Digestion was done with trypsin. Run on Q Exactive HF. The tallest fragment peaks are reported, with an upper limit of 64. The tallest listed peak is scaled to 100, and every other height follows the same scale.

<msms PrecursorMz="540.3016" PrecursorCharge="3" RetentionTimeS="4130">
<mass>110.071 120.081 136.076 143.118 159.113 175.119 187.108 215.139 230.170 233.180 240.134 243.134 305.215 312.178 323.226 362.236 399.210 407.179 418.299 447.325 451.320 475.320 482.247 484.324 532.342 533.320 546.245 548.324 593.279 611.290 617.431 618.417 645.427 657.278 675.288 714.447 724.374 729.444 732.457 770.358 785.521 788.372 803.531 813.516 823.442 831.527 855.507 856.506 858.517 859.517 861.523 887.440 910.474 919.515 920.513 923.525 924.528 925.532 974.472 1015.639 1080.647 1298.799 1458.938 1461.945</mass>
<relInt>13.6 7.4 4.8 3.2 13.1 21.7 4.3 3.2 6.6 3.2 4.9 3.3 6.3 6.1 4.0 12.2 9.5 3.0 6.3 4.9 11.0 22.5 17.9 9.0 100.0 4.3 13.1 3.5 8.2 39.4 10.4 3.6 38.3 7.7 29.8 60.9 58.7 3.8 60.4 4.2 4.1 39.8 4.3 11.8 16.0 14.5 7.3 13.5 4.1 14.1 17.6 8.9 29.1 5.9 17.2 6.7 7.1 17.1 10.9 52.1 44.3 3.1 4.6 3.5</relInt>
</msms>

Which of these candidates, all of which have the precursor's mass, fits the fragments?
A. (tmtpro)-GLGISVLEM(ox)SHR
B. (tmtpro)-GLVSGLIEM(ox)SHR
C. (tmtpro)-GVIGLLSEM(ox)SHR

A fits best.

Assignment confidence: confident, 99%
Peak labels: 110.071 [imm(H)] | 159.113 [int(SV-CO)] | 175.119 [y1] | 187.108 [int(SV)] | 215.139 [int(LE-CO)] | 243.134 [int(LE)] | 305.215 [intact tag] | 312.178 [y2] | 362.236 [b1] | 399.210 [y3] | 447.325 [a2] | 475.320 [b2] | 482.247 [y4-CH4SO] | 532.342 [b3] | 546.245 [y4] | 611.290 [y5-CH4SO] | 617.431 [a4] | 645.427 [b4] | 657.278 [y5-H2O] | 675.288 [y5] | 714.447 [b5-H2O] | 724.374 [y6-CH4SO] | 732.457 [b5] | 770.358 [y6-H2O] | 788.372 [y6] | 803.531 [a6] | 813.516 [b6-H2O] | 823.442 [y7-CH4SO] | 831.527 [b6] | 887.440 [y7] | 910.474 [y8-CH4SO] | 974.472 [y8]